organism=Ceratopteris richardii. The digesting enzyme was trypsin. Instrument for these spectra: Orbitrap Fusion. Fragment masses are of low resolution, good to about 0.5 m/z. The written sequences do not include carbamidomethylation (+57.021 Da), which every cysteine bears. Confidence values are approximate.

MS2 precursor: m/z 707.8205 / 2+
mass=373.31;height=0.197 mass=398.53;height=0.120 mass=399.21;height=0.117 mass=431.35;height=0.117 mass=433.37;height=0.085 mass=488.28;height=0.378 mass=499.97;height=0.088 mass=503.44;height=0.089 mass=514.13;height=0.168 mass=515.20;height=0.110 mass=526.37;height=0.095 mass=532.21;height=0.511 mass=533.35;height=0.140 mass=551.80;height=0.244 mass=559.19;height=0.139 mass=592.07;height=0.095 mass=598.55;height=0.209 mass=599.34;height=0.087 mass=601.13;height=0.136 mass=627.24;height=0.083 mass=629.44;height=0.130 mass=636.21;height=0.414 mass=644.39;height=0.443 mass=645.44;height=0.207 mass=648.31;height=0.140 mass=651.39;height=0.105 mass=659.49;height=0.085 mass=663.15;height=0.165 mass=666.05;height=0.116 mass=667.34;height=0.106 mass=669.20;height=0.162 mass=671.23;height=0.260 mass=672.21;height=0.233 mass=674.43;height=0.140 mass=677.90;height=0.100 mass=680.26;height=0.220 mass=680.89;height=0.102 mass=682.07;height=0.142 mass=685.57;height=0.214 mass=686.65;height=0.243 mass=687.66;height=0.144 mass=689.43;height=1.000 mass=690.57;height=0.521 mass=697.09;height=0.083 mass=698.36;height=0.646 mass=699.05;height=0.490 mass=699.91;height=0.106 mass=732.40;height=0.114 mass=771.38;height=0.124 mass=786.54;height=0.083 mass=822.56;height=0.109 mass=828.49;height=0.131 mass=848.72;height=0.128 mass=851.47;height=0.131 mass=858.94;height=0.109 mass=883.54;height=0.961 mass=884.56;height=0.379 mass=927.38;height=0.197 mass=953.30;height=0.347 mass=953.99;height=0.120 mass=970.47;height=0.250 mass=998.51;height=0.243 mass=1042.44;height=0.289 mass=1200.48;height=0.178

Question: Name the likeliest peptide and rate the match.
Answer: VDSDDPAAGVDPEK - 99%

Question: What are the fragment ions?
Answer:
373.31: y3
488.28: y4
644.39: y6
786.54: y8
883.54: y9
998.51: y10
499.97: y10^2
1200.48: y12
532.21: b5
771.38: b8
828.49: b9
927.38: b10
1042.44: b11
399.21: b4-H2O
514.13: b5-H2O
699.05: p-H2O^2
533.35: b5 M+1
645.44: y6 M+1
884.56: y9 M+1

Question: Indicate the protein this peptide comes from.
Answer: HP domain-containing protein (KP509_04G056400, A0A8T2UX50), residues 565 to 578.